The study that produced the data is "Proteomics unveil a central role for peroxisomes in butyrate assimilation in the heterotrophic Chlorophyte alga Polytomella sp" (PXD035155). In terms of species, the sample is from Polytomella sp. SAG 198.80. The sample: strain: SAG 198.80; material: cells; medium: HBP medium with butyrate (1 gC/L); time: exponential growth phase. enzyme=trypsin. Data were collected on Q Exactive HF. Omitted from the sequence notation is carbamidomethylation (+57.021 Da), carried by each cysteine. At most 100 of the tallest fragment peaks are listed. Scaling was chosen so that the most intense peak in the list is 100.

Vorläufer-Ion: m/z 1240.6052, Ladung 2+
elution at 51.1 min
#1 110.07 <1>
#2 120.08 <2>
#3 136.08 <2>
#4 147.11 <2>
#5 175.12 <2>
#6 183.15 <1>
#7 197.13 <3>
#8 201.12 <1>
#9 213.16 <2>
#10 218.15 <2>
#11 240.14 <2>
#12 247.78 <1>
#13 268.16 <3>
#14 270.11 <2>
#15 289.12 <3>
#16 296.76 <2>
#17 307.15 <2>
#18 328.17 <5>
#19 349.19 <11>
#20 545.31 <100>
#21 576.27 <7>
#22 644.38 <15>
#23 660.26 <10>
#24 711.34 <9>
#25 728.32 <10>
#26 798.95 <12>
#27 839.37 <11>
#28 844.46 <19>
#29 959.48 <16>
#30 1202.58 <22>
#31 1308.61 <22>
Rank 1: FGDTAANTGM[+15.9949]LALLEDAEVPVMAK, good
Modified residues: oxidation on M10
Elemental formula: C107H174N26O37S2
Precursor error: -0.7 ppm
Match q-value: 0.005
Source protein: Mitochondrial carrier protein (PPAR00522_LOCUS7748, A0A7S0UTU9)
Measured neutral mass: 2479.196 Da
Assignments:
120.08 → imm. F
147.11 → y1
197.13 → internal VP
201.12 → y2-17
218.15 → y2
328.17 → internal PVM
349.19 → y3
545.31 → y5
644.38 → y6
660.26 → b7-17
844.46 → y8
959.48 → y9